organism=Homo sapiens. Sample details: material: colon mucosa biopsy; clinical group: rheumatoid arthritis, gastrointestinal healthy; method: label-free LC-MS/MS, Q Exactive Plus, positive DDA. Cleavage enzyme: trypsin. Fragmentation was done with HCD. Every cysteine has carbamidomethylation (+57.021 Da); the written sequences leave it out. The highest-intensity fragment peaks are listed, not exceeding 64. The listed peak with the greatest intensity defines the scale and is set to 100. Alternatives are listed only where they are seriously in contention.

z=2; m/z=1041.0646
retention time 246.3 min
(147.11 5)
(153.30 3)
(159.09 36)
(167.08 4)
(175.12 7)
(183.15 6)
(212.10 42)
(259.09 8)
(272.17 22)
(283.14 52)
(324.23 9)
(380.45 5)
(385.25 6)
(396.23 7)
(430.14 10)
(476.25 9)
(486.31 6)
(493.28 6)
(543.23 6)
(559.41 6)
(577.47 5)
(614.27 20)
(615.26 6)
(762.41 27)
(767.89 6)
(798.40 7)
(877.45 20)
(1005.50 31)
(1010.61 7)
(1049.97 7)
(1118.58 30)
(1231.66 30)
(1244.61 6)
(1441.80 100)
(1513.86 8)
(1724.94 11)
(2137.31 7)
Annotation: 1441.80 -> y12, 283.14 -> internal-PNA, 212.10 -> internal-PN, 159.09 -> imm(W), 1005.50 -> y8, 1118.58 -> y9, 1231.66 -> y10, 762.41 -> y6, 272.17 -> y2, 877.45 -> y7, 324.23 -> internal-PIL, 396.23 -> internal-NAPI, 175.12 -> y1, 385.25 -> y3, 486.31 -> y4
Peptide matches:
1. IGWPNAPILIQDFETLPR picked at isotope +1 (85%)
Molecular formula: C98H150N24O26
Calculated mass: 2079.1153 Da
Intensity explained: 73%
Cleavages seen: 10 of 17
From protein: von Willebrand factor (VWF, P04275)
Position in protein: 1642-1659